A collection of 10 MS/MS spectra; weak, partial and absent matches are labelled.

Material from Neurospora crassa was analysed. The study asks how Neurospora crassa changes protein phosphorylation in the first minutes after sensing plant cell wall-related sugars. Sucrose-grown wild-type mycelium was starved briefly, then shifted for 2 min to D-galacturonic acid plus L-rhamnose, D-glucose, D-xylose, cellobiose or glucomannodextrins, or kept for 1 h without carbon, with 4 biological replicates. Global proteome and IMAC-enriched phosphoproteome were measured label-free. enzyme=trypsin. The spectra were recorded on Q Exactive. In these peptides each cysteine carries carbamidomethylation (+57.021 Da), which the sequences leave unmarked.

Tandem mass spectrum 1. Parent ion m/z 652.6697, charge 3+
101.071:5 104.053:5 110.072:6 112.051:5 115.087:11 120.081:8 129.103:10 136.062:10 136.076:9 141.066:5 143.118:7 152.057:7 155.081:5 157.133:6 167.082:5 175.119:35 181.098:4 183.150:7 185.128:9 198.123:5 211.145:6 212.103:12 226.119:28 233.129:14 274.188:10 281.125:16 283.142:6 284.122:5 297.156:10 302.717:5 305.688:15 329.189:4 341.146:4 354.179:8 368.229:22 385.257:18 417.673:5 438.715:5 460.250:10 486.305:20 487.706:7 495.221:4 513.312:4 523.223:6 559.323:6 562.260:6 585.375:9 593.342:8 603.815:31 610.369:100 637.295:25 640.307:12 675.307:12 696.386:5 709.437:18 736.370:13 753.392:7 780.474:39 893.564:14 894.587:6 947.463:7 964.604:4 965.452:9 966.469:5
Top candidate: AAT(ph)AGPDAVGTAIAVPQPLR
Confidence: fairly high, 90%
Close rivals: AATAGPDAVGT(ph)AIAVPQPLR [very low, 5%]
Localization is not certain.
Monoisotopic mass: 1954.9877 Da
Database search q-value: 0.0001
From protein: Tat pathway signal sequence (NCU06980, Q7SAH0)
Neutral mass: 1954.987 Da
Peak labels (best match): imm(Q) = 101.071, a2 = 115.087, internal GP = 155.081, internal AI-CO = 157.133, y1 = 175.119, internal PL-CO = 183.150, internal AI = 185.128, internal PL = 211.145, b3-H3PO4 = 226.119, b4-H3PO4 = 297.156, y5++ = 305.688, internal AGPD = 341.146, b5-H3PO4 = 354.179, y3-NH3 = 368.229, y3 = 385.257, y4 = 513.312, y5-NH3 = 593.342, y5 = 610.369, b8-H3PO4 = 637.295, y6 = 709.437, b9-H3PO4 = 736.370, y7 = 780.474, y8 = 893.564, y9 = 964.604

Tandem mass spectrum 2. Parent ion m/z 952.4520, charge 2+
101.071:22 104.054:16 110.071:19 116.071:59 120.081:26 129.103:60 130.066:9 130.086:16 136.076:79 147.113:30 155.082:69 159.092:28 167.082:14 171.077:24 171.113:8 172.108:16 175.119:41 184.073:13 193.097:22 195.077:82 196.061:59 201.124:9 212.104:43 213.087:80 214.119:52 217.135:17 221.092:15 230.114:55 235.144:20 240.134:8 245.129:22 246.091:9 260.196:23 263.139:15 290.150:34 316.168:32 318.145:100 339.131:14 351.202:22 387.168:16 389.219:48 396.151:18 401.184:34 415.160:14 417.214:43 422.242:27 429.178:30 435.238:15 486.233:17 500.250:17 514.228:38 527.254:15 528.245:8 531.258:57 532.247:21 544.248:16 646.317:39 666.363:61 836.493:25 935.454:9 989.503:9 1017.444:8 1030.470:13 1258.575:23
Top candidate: VEKGDGWNMIQPGYVNP
Confidence: fairly high, 90%
Monoisotopic mass: 1902.8934 Da
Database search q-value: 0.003
From protein: CENP-V/GFA domain-containing protein (NCU04342, Q7RX34)
Neutral mass: 1902.889 Da
Peak labels: imm(Q) = 101.071, imm(M) = 104.054, y1 = 116.071, imm(Y) = 136.076, imm(W) = 159.092, a2 = 201.124, y2-H2O = 212.104, y2-NH3 = 213.087, y2 = 230.114, internal PGY = 318.145, internal PGYV = 417.214, internal PGYVN = 531.258, y5-NH3 = 532.247, y6 = 646.317, b9 = 1017.444, b11 = 1258.575

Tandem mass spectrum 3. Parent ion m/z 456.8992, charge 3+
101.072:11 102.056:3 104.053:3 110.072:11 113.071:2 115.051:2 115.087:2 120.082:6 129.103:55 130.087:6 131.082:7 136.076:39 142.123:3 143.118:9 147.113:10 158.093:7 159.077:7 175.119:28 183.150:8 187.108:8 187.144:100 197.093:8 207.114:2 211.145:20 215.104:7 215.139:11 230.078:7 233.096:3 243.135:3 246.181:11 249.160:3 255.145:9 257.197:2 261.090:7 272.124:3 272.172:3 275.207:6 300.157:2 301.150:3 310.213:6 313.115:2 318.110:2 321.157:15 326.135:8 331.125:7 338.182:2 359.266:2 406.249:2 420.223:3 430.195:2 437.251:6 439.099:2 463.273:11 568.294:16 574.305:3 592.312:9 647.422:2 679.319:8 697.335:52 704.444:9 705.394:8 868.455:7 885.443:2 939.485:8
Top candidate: TGGDVAYLEGMKK
Confidence: high, 99%
Monoisotopic mass: 1367.6755 Da
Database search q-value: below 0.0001
From protein: Phosphoribosylaminoimidazole carboxylase (NCU03194, Q7SGX5)
Neutral mass: 1367.676 Da
Peak labels: imm(E) = 102.056, imm(M) = 104.053, y1-H2O = 129.103, y1-NH3 = 130.087, a2 = 131.082, imm(Y) = 136.076, y1 = 147.113, b2 = 159.077, internal GGD = 230.078, y2-H2O = 257.197, internal GDV = 272.124, y2 = 275.207, internal LEG = 300.157, b4-H2O = 313.115, internal EGM = 318.110, b4 = 331.125, y3 = 406.249, b5 = 430.195, y4 = 463.273, y10-H2O++ = 568.294, y5-H2O = 574.305, y5 = 592.312, y6 = 705.394, y7 = 868.455, y8 = 939.485

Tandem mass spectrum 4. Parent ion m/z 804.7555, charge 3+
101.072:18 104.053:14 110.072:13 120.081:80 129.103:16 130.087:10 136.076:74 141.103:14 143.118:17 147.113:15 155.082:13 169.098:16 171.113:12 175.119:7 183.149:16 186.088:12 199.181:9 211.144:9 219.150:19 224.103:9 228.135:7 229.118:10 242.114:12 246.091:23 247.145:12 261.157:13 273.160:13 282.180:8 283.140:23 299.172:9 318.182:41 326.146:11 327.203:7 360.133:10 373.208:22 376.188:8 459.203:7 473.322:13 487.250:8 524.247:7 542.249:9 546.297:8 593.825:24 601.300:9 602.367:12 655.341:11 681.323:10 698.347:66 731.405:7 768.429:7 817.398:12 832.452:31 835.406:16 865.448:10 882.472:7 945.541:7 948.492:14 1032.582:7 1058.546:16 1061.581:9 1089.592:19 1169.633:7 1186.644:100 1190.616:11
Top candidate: IGQQDLLNMNVPGSITEEGIRK
Confidence: high, 99%
Monoisotopic mass: 2411.2479 Da
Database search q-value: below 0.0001
From protein: Malate synthase, glyoxysomal (acu-9, P28345)
Neutral mass: 2411.245 Da
Peak labels: imm(Q) = 101.072, imm(M) = 104.053, y1-H2O = 129.103, y1-NH3 = 130.087, a2 = 143.118, y1 = 147.113, b2 = 171.113, internal PGS-H2O = 224.103, internal PGS = 242.114, b3 = 299.172, internal NMN = 360.133, internal NMNV = 459.203, y4 = 473.322, b5-H2O = 524.247, y11++ = 593.825, y5 = 602.367, b6 = 655.341, y6 = 731.405, b7 = 768.429, y7 = 832.452, b8-NH3 = 865.448, b8 = 882.472, y8 = 945.541, y9 = 1032.582, y10 = 1089.592, y11 = 1186.644

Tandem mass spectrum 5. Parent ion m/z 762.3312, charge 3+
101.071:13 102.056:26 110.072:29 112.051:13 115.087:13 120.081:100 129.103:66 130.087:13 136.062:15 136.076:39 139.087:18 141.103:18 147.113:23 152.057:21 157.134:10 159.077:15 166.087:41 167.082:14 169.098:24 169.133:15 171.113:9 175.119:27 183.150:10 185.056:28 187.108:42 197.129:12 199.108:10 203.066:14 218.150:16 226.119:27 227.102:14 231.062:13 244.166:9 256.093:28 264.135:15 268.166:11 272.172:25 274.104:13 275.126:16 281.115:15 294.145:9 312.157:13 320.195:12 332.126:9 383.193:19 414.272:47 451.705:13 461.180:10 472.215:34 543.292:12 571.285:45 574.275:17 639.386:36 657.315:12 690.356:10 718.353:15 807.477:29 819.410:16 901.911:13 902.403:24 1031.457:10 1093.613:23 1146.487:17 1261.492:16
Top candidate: HHDALTYS(ph)DNDEPAPQPVAK
Confidence: low, 40%
Close rivals: HHDALT(ph)YSDNDEPAPQPVAK [very low, 25%]; HHDALTY(ph)SDNDEPAPQPVAK [very low, 20%]
Localization is not certain.
From protein: Uncharacterized protein (NCU00620, Q7SI32)
Neutral mass: 2283.972 Da
Peak labels (best match): imm(Q) = 101.071, imm(E) = 102.056, imm(H) = 110.072, y1-H2O = 129.103, y1-NH3 = 130.087, imm(Y) = 136.076, y1 = 147.113, y2 = 218.150, internal PVA = 268.166, b2 = 275.126, y6++ = 320.195, y4 = 414.272, b5 = 574.275, y6 = 639.386, b6-H2O = 657.315, y8 = 807.477

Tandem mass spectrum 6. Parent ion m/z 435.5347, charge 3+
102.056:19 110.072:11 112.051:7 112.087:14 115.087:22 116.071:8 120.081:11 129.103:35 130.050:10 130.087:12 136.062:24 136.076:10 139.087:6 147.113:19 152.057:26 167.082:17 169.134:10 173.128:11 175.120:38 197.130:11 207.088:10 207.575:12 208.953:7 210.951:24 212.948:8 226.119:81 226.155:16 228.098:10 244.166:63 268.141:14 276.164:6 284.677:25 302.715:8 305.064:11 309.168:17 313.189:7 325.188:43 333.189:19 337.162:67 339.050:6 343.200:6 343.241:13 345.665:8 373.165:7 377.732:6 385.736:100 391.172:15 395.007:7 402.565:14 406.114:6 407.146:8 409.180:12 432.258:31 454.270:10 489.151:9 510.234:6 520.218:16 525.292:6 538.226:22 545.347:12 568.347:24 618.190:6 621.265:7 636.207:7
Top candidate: S(ph)HTTETPQVPK
Confidence: high, 98%
Monoisotopic mass: 1303.5809 Da
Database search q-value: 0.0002
From protein: GTPase-activating protein GYP5 (NCU08499, Q7RUP0)
Neutral mass: 1303.582 Da
Peak labels: imm(E) = 102.056, imm(H) = 110.072, y1-H2O = 129.103, y1-NH3 = 130.087, y1 = 147.113, b2-H3PO4 = 207.088, y2-H2O = 226.155, y2 = 244.166, y5-NH3++ = 276.164, y5++ = 284.677, b2 = 305.064, internal PQV = 325.188, b3 = 406.114, b4-H3PO4 = 409.180, y4-NH3 = 454.270, b4-H2O = 489.151, b5-H3PO4 = 538.226, y5 = 568.347, b5-H2O = 618.190, b5 = 636.207

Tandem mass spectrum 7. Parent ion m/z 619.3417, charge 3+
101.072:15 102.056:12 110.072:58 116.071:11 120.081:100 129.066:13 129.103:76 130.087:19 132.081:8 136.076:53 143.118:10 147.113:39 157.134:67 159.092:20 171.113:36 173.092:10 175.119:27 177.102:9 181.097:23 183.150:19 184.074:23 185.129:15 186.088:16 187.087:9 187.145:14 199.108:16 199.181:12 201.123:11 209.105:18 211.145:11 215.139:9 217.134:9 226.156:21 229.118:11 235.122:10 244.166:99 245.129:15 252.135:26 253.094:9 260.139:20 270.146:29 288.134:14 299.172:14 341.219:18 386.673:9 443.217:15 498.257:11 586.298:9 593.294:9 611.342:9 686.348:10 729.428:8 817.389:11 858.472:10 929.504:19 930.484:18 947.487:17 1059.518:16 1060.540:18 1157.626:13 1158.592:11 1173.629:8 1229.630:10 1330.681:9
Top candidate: AIPTAVELMAETIRDPK as its M+1 isotope
Confidence: fairly high, 90%
Monoisotopic mass: 1853.9921 Da
Neutral mass: 1855.003 Da (M+1 peak)
Peak labels: imm(E) = 102.056, y1-H2O = 129.103, y1-NH3 = 130.087, y1 = 147.113, a2 = 157.134, b2 = 185.129, y2-H2O = 226.156, y2 = 244.166, internal PTA-H2O = 252.135, internal PTA = 270.146, internal PTAVE = 498.257, internal PTAVEL = 611.342, y6 = 729.428, y7 = 858.472, y8 = 929.504, y9 = 1060.540, y10 = 1173.629

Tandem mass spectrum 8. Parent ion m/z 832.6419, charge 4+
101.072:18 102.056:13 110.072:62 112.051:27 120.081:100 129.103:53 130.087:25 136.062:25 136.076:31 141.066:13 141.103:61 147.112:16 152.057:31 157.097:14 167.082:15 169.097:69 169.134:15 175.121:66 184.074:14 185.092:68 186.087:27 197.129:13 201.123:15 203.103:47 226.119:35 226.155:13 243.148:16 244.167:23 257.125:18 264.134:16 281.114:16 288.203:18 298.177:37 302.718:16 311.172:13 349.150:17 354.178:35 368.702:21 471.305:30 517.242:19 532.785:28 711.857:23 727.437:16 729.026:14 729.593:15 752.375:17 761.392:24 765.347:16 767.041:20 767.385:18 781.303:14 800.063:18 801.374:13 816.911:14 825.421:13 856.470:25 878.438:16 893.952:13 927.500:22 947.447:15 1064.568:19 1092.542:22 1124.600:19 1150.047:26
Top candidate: TTIPAGQYVDAES(ph)QHQVGSVDHAEQQPAKR
Confidence: fairly high, 85%
Monoisotopic mass: 3326.5317 Da
From protein: H+/nucleoside cotransporter (NCU08148, Q7S4A0)
Neutral mass: 3326.538 Da
Peak labels: imm(Q) = 101.072, imm(E) = 102.056, imm(H) = 110.072, imm(Y) = 136.076, y1 = 175.121, b2-H2O = 185.092, b2 = 203.103, internal PAG = 226.119, y6+++ = 243.148, internal AGQ = 257.125, b3-H2O = 298.177, internal GQY = 349.150, internal QQP = 354.178, y4 = 471.305, internal PAGQY = 517.242, y9++ = 532.785, y13++ = 711.857, y14-H2O++ = 752.375, y14++ = 761.392, y15-NH3++ = 816.911, y15++ = 825.421, y7 = 856.470, y16++ = 893.952, y8 = 927.500, y9 = 1064.568, y20-H3PO4++ = 1092.542, y21-H3PO4++ = 1150.047

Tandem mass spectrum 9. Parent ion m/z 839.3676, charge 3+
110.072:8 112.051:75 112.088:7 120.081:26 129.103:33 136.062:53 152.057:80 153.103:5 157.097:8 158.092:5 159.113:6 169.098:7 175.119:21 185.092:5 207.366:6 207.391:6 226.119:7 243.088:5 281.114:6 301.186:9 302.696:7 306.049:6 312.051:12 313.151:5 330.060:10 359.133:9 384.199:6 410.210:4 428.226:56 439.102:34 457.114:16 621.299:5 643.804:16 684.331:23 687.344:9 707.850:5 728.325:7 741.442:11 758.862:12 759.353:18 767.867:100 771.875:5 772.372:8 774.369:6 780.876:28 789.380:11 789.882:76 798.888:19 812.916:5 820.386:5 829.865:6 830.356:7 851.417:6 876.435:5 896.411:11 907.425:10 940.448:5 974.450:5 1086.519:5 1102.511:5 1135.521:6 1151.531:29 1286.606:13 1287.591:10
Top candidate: S(ph)VTDGNNSVAPASTPMSAQNSTSGR
Confidence: low, 55%
Close rivals: SVTDGNNSVAPAST(ph)PMSAQNSTSGR [very low, 20%]; SVTDGNNSVAPAS(ph)TPMSAQNSTSGR [very low, 5%]; SVTDGNNS(ph)VAPASTPMSAQNSTSGR [very low, 5%]
Localization is not certain.
From protein: Chromatin modification-related protein (NCU03461, Q7RWJ4)
Neutral mass: 2515.081 Da
Peak labels (best match): imm(R-NH3) = 112.088, y1-NH3 = 158.092, b2-H3PO4 = 169.098, y1 = 175.119, y6 = 621.299, y8 = 820.386, y9 = 907.425, y11 = 1135.521

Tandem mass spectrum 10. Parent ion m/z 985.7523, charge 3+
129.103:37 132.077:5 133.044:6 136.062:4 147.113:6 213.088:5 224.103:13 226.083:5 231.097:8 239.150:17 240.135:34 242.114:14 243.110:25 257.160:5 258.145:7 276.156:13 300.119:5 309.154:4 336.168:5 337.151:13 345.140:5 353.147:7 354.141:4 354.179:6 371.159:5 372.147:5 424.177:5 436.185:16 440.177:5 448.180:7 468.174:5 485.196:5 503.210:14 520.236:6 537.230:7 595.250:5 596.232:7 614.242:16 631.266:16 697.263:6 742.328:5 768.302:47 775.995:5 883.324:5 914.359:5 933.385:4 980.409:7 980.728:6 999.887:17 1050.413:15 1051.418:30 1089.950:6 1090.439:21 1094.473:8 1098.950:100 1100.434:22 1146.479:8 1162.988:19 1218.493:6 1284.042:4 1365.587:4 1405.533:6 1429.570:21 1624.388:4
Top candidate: ASTENQKPTGNACACGTRPADACTCEK
Confidence: high, 99%
Monoisotopic mass: 2954.2375 Da
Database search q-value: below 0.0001
From protein: Copper resistance protein Crd2 (NCU05512, Q7S6S7)
Neutral mass: 2954.235 Da
Peak labels: y1-H2O = 129.103, imm(C(cam)) = 133.044, y1 = 147.113, internal TE-H2O = 213.088, internal TE = 231.097, b3-H2O = 242.114, internal NQ = 243.110, internal QK = 257.160, y2-H2O = 258.145, y2 = 276.156, internal TEN = 345.140, b4-H2O = 371.159, y3 = 436.185, b5-H2O = 485.196, b5 = 503.210, y4 = 537.230, y10-H2O++ = 595.250, b6-NH3 = 614.242, b6 = 631.266, y5 = 697.263, b7-NH3 = 742.328, y6 = 768.302, y7 = 883.324, y16++ = 914.359, y18++ = 999.887, y19++ = 1050.413, y9 = 1051.418, y20-H2O++ = 1089.950, y20-NH3++ = 1090.439, b21++ = 1094.473, y20++ = 1098.950, y21++ = 1162.988, y22-NH3++ = 1218.493, y23++ = 1284.042, y12 = 1365.587